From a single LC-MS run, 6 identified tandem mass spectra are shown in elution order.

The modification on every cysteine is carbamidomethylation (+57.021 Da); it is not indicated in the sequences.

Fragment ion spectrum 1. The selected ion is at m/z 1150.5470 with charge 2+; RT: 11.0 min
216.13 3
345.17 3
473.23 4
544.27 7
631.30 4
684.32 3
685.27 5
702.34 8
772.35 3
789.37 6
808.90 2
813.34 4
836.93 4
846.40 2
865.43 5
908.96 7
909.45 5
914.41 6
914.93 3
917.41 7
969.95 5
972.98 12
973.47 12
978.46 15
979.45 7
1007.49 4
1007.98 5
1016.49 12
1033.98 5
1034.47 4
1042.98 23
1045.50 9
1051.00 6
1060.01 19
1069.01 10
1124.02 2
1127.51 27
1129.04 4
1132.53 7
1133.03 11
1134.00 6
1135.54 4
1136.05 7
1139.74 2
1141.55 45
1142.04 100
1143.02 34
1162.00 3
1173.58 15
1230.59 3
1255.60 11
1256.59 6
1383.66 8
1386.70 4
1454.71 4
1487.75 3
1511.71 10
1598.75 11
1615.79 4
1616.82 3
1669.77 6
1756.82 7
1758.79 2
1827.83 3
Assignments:
y7 685.27
y8 +Q 813.34
y11 +GRT 1127.51
y12 +K 1255.60
y13 +Q 1383.66
y14 +A 1454.71
y15 +G 1511.71
y16 +S 1598.75
y17 +A 1669.77
y18 +S 1756.82
y19 +A 1827.83
y20(2+) +Q 978.46
y21(2+) +E 1042.98
b2 +SK 216.13
b3 +E 345.17
b4 +Q 473.23
b5 +A 544.27
b6 +S 631.30
b7 +A 702.34
b8 +S 789.37
b9 +G 846.40
b11 +AQ 1045.50
b12 +K 1173.58
b13 +G 1230.59
b14 +R 1386.70
b15 +T 1487.75
b16 +Q 1615.79
b17(2+) +G 836.93
b18(2+) +G 865.43
b19(2+) +S 908.96
b20(2+) +Q 972.98
b21(2+) +S 1016.49
b22(2+) +S 1060.01
y20-NH3(2+) 969.95
y21-H2O(2+) 1033.98
y21-NH3(2+) 1034.47
b8-NH3 772.35
b21-H2O(2+) 1007.49
b21-NH3(2+) 1007.98
b22-H2O(2+) 1051.00
p-H2O(2+) 1141.55
p-NH3(2+) 1142.04
Peptide call: SKEQASASGAQKGRTQGGSQSSY (99%)
Monoisotopic mass: 2299.0789 Da

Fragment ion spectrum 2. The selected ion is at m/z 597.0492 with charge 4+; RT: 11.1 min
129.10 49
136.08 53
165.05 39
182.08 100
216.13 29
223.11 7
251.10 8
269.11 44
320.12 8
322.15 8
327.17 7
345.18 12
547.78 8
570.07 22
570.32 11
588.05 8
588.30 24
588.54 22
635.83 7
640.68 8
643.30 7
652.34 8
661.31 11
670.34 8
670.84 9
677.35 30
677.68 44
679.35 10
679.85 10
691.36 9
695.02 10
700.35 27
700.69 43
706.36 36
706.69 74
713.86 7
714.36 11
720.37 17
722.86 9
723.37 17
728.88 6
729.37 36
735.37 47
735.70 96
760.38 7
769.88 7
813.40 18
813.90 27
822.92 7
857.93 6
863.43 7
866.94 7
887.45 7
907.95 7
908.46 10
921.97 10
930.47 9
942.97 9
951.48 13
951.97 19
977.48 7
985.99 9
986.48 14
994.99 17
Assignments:
y1 +Y 182.08
y2 +S 269.11
y15(2+) 769.88
y16(2+) +S 813.40
b2 +SK 216.13
b3 +E 345.18
b6 +QTS 661.31
b7 +V 760.38
b20(3+) 677.35
b21(3+) +S 706.36
b22(3+) +S 735.37
y2-H2O 251.10
b3-H2O 327.17
b6-H2O 643.30
b6-H2O(2+) 322.15
b14-NH3(2+) 714.36
b19-NH3(2+) 942.97
imm(Y) 136.08
b20(3+) M+1 677.68
b21(3+) M+1 706.69
b22(3+) M+1 735.70
y16(2+) M+1 813.90
Peptide call: SKEQTSVSGAQKGRKQGGSQSSY (90%)
Monoisotopic mass: 2384.1680 Da

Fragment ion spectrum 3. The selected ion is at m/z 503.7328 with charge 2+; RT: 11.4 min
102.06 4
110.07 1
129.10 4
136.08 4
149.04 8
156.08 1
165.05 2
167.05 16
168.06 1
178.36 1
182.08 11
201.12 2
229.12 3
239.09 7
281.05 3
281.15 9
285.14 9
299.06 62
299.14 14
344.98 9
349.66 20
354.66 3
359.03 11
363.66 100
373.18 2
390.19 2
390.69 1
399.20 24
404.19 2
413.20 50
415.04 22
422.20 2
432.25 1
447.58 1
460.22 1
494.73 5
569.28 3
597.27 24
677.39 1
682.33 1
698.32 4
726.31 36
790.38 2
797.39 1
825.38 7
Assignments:
y1 +Y 182.08
y2 +V 281.15
y6 790.38
b3 +SER 373.18
b4 +S 460.22
b5 +H 597.27
b5(2+) 299.14
b6 +E 726.31
b6(2+) 363.66
b7 +V 825.38
b7(2+) 413.20
b6-H2O(2+) 354.66
b7-H2O(2+) 404.19
a5 569.28
a6 698.32
a7 797.39
p-H2O(2+) 494.73
int. EV-CO 201.12
int. EV 229.12
imm(E) 102.06
imm(H) 110.07
imm(Y) 136.08
Peptide call: SERSHEVY (95%)
Monoisotopic mass: 1005.4516 Da

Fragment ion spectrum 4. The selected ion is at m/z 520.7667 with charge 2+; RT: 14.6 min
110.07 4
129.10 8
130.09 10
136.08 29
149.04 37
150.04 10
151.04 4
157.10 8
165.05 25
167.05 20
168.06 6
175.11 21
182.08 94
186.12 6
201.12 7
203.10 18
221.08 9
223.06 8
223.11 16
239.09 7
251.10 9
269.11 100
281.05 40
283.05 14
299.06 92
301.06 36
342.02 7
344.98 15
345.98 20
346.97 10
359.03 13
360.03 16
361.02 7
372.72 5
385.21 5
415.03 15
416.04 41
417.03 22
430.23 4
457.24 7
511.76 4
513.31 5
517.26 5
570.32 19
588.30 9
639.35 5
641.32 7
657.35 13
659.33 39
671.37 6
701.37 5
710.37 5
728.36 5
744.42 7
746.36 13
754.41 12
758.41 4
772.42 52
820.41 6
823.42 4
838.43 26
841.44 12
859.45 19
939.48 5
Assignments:
y1 +Y 182.08
y2 +S 269.11
y8 838.43
y9 +T 939.48
b2 +TT 203.10
b5 +GKE 517.26
b6 +A 588.30
b7 +A 659.33
b8 +L 772.42
b9 +S 859.45
b9(2+) 430.23
y2-H2O 251.10
y8-H2O 820.41
b7-H2O 641.32
b8-H2O 754.41
b9-H2O 841.44
a2 175.11
a8 744.42
p-H2O(2+) 511.76
int. GK 186.12
int. LS 201.12
imm(Y) 136.08
Peptide call: TTGKEAALSY (98%)
Monoisotopic mass: 1039.5186 Da

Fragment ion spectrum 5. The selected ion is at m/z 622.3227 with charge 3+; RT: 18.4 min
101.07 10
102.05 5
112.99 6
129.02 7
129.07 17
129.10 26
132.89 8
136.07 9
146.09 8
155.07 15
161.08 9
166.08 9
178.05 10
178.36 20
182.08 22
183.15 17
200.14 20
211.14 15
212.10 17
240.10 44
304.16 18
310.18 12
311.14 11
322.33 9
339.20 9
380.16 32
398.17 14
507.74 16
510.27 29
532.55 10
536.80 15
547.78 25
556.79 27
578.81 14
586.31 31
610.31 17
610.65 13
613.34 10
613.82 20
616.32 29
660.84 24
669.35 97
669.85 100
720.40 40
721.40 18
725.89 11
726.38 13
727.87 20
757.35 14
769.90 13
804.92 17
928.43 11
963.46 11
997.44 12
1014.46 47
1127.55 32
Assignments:
y1 +Y 182.08
y2 +K 310.18
y8 1014.46
y8(2+) 507.74
y9 +L 1127.55
y11(2+) +PL 669.35
y12(2+) +L 725.89
y14(2+) +AS 804.92
y8-NH3 997.44
y11-NH3(2+) 660.84
b2-NH3 240.10
b3-NH3 311.14
b4-NH3 398.17
b5-H2O 510.27
b7-H2O 720.40
a1 101.07
p-H2O(3+) 616.32
int. LP-CO 183.15
int. LP 211.14
imm(Y) 136.07
y11(2+) M+1 669.85
y12(2+) M+1 726.38
Peptide call: QQASLPLLSNTNCKKY (90%)
Monoisotopic mass: 1863.9513 Da

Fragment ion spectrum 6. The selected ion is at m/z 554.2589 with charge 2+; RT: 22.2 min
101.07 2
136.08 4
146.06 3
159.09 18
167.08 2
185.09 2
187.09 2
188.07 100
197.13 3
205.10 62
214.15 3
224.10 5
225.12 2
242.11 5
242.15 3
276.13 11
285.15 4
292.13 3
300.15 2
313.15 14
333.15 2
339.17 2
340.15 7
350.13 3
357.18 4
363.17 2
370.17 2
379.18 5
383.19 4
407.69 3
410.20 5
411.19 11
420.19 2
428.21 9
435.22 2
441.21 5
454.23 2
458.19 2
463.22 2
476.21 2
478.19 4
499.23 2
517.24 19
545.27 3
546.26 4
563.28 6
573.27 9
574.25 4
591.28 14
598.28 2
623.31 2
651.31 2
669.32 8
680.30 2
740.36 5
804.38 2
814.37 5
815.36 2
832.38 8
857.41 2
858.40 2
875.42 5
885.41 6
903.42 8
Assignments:
y1 +W 205.10
y2 +A 276.13
y3 +G 333.15
y4 +S 420.19
y5 +P 517.24
y6 +Y 680.30
b2 +QL 242.15
b3 +D 357.18
b4 +A 428.21
b5 +Y 591.28
b8 +PSG 832.38
b9 +A 903.42
y1-H2O 187.09
y5-H2O 499.23
b2-NH3 225.12
b3-H2O 339.17
b3-NH3 340.15
b4-H2O 410.20
b4-NH3 411.19
b5-H2O 573.27
b5-NH3 574.25
b8-H2O 814.37
b9-H2O 885.41
a1 101.07
a2 214.15
a5 563.28
a8 804.38
a9 875.42
int. PS-H2O 167.08
int. PS 185.09
int. PSG-H2O 224.10
int. PSG 242.11
int. LDA 300.15
int. PSGA 313.15
int. DAY 350.13
int. LDAY 463.22
imm(Y) 136.08
imm(W) 159.09
Peptide call: QLDAYPSGAW (99%)
Monoisotopic mass: 1106.5033 Da

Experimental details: The analysed material came from Homo sapiens. Sample details: material: sperm; extract: acid-extracted protamines, gel bands of protamine 1 and 2. Enzymatic digestion was performed using chymotrypsin. Acquisition instrument: Orbitrap Fusion Lumos.